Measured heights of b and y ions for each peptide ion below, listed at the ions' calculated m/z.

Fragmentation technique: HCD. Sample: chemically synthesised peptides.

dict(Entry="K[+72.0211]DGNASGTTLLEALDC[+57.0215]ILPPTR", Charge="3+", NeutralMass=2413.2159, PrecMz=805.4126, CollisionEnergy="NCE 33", productMz=np.array([175.12, 235.64, 316.15, 373.22, 428.74, 470.27, 487.21, 509.25, 558.25, 565.79, 583.36, 630.31, 645.28, 665.83, 696.44, 803.35, 904.40, 1017.48, 1130.57, 1259.61, 1330.65]), relInt=np.array([143, 21, 28, 55, 34, 1000, 25, 47, 42, 91, 130, 116, 20, 56, 39, 18, 48, 86, 37, 32, 54]), assignment=["y1", "y4(2+)", "b2", "y3", "y7(2+)", "y4", "b4", "b10(2+)", "b5", "b11(2+)", "y5", "b12(2+)", "b6", "b13(2+)", "y6", "b8", "b9", "b10", "b11", "b12", "b13"])

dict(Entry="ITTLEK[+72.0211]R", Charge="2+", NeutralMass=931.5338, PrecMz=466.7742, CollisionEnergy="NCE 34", productMz=np.array([175.12, 215.14, 309.18, 375.24, 504.28, 617.36, 718.41, 758.43, 819.46]), relInt=np.array([310, 201, 28, 317, 329, 324, 1000, 22, 695]), assignment=["y1", "b2", "y4(2+)", "y2", "y3", "y4", "y5", "b6", "y6"])

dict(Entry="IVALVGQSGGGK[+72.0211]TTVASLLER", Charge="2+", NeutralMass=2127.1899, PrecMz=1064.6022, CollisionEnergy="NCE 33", productMz=np.array([175.12, 213.16, 284.20, 304.16, 397.28, 417.25, 496.35, 530.33, 617.36, 688.40, 787.47, 888.51, 989.56, 1189.68, 1246.70, 1303.72, 1360.74, 1447.78, 1575.83, 1632.86, 1731.92]), relInt=np.array([289, 486, 1000, 103, 322, 168, 60, 61, 153, 273, 122, 186, 266, 58, 155, 206, 461, 551, 101, 892, 170]), assignment=["y1", "b2", "b3", "y2", "b4", "y3", "b5", "y4", "y5", "y6", "y7", "y8", "y9", "y10", "y11", "y12", "y13", "y14", "y15", "y16", "y17"])

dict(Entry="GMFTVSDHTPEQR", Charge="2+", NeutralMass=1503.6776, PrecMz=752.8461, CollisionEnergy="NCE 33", productMz=np.array([175.12, 189.07, 303.18, 336.14, 437.19, 485.22, 529.27, 534.76, 585.28, 630.32, 658.82, 767.38, 882.41, 969.44, 976.42, 1068.51, 1169.55, 1316.62]), relInt=np.array([335, 237, 418, 202, 132, 163, 651, 120, 144, 334, 163, 768, 225, 1000, 95, 434, 344, 89]), assignment=["y1", "b2", "y2", "b3", "b4", "y8(2+)", "y4", "y9(2+)", "y10(2+)", "y5", "y11(2+)", "y6", "y7", "y8", "b9", "y9", "y10", "y11"])

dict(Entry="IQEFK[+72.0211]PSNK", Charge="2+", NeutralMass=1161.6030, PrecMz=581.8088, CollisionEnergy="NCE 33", productMz=np.array([147.11, 242.15, 261.16, 323.18, 348.19, 371.19, 396.72, 445.24, 461.24, 518.26, 525.27, 645.36, 718.38, 792.43, 921.47, 1049.53]), relInt=np.array([73, 259, 73, 8, 86, 82, 13, 1000, 13, 11, 12, 167, 7, 198, 482, 66]), assignment=["y1", "b2", "y2", "y5(2+)", "y3", "b3", "y6(2+)", "y4", "y7(2+)", "b4", "y8(2+)", "y5", "b5", "y6", "y7", "y8"])

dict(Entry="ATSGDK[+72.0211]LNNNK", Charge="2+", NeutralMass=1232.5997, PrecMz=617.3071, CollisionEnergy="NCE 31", productMz=np.array([147.11, 173.09, 261.16, 375.20, 401.72, 459.24, 487.75, 489.24, 531.26, 581.79, 602.33, 745.37, 802.44, 859.42, 917.47, 973.46, 974.49, 1061.52, 1162.57]), relInt=np.array([1000, 873, 209, 225, 103, 209, 120, 584, 164, 118, 429, 60, 195, 6, 167, 29, 385, 541, 17]), assignment=["y1", "b2", "y2", "y3", "y6(2+)", "y7(2+)", "y8(2+)", "y4", "y9(2+)", "y10(2+)", "y5", "b7", "y6", "b8", "y7", "b9", "y8", "y9", "y10"])

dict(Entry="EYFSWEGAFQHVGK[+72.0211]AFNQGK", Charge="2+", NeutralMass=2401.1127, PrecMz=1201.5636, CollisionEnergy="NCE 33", productMz=np.array([147.11, 204.13, 293.11, 332.19, 440.18, 446.24, 593.30, 664.34, 864.46, 921.48, 1020.55, 1128.51, 1157.61, 1432.73]), relInt=np.array([274, 443, 786, 258, 234, 412, 406, 427, 245, 1000, 249, 340, 587, 243]), assignment=["y1", "y2", "b2", "y3", "b3", "y4", "y5", "y6", "y7", "y8", "y9", "b19(2+)", "y10", "y12"])

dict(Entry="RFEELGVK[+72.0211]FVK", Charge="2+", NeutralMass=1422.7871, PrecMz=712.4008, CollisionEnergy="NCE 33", productMz=np.array([147.11, 246.18, 304.18, 338.18, 366.69, 375.23, 393.25, 416.22, 433.22, 516.28, 562.26, 589.81, 593.37, 675.35, 692.43, 732.37, 749.46, 831.44, 991.58, 1031.55, 1120.62, 1178.62, 1267.69, 1277.69]), relInt=np.array([472, 327, 17, 10, 19, 11, 202, 9, 77, 186, 160, 29, 139, 109, 20, 375, 54, 1000, 32, 958, 23, 766, 39, 374]), assignment=["y1", "y2", "b2", "b5(2+)", "b6(2+)", "y6(2+)", "y3", "b7(2+)", "b3", "b8(2+)", "b4", "b9(2+)", "y4", "b5", "y5", "b6", "y6", "b7", "y8", "b8", "y9", "b9", "y10", "b10"])

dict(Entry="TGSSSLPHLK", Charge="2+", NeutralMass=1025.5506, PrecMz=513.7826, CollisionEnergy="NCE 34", productMz=np.array([147.11, 159.08, 246.11, 260.20, 333.14, 391.23, 397.26, 434.75, 463.26, 494.31, 607.39, 694.42, 781.46, 868.49, 925.51]), relInt=np.array([183, 522, 149, 146, 14, 34, 120, 39, 28, 1000, 136, 305, 358, 408, 276]), assignment=["y1", "b2", "b3", "y2", "b4", "y7(2+)", "y3", "y8(2+)", "y9(2+)", "y4", "y5", "y6", "y7", "y8", "y9"])

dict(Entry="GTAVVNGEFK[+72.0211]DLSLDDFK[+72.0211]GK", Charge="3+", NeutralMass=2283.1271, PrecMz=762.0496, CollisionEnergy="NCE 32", productMz=np.array([147.11, 204.13, 230.11, 329.18, 404.25, 428.25, 538.27, 542.29, 551.32, 666.35, 728.36, 781.37, 894.46, 978.48, 981.49, 1094.57, 1190.57, 1209.60]), relInt=np.array([277, 384, 364, 413, 318, 183, 67, 69, 269, 514, 109, 55, 1000, 103, 442, 346, 179, 164]), assignment=["y1", "y2", "b3", "b4", "y3", "b5", "b10(2+)", "b6", "y4", "y5", "b8", "y6", "y7", "y16(2+)", "y8", "y9", "b11", "y10"])

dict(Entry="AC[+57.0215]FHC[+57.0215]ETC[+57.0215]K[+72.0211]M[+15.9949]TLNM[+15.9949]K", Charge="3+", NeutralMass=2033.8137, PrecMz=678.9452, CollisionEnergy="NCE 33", productMz=np.array([147.11, 294.15, 408.19, 485.24, 521.28, 622.32, 769.36, 969.47]), relInt=np.array([556, 536, 873, 124, 479, 1000, 564, 238]), assignment=["y1", "y2", "y3", "y7(2+)", "y4", "y5", "y6", "y7"])